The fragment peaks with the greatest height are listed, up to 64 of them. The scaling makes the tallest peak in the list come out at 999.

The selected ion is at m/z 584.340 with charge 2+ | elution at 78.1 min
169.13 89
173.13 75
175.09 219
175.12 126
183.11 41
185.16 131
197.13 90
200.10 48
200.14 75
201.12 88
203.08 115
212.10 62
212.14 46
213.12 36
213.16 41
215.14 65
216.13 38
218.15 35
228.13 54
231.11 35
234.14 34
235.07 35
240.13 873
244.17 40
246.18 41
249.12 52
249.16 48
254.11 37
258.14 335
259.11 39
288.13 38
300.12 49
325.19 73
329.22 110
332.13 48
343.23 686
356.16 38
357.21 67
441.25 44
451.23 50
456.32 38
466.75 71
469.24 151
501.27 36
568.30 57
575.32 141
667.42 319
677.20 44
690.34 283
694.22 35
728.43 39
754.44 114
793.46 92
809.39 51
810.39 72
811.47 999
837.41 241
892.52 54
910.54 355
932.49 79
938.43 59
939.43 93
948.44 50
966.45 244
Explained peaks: 246.18 [y2], 343.23 [y3], 456.32 [y4], 667.42 [y6], 754.44 [y7], 811.47 [y8], 910.54 [y9], 258.14 [b3], 357.21 [b4], 793.46 [y8-18], 892.52 [y9-18], 240.13 [b3-18], 329.22 [a4], 169.13 [internal PV-28], 173.13 [internal SL-28], 183.11 [internal SL-18], 185.16 [internal LV-28], 197.13 [internal PV], 200.14 [internal NI-28], 201.12 [internal SL], 212.10 [internal PN], 213.16 [internal LV], 228.13 [internal NI], 325.19 [internal PNI], 356.16 [internal GSPN]
Candidate sequences: {"GSLVGSPNIPVK": 0.99}
Explained intensity: 62%; Backbone bonds with an ion: 7 of 11; Order not fixed by the main ion series: G1-L3, P7-N8, V11-K12

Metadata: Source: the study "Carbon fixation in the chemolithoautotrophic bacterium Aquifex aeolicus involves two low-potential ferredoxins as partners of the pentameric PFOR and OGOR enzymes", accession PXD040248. Sample: Aquifex aeolicus. Recorded for this sample: strain: VF5; material: cells; medium: SME mineral medium with thiosulfate under H2/CO2; time: late exponential phase; extract: total protein extract (5% SDS), S-Trap digestion. Digestion was done with trypsin. MS2 spectra: HCD, acquired on Q Exactive.